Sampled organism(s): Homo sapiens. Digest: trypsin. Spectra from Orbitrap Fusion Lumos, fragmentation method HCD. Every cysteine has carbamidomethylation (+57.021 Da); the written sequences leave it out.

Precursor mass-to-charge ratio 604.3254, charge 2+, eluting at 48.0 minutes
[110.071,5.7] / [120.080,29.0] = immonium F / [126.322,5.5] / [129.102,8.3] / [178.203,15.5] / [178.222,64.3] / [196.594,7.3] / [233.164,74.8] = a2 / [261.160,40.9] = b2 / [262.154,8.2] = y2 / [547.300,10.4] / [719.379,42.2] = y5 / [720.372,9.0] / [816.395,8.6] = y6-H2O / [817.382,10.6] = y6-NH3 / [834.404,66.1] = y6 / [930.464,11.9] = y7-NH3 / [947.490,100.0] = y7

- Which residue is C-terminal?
  Arginine (R)

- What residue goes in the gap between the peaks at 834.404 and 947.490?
  Here the gap is 113.086, a match for leucine or isoleucine (L/I) with its residue mass of 113.084.

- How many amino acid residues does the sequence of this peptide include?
  9 residues long.

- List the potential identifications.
  FLLDTNK(+114.04)SR
Posterior probability: 99%
Other contenders: none found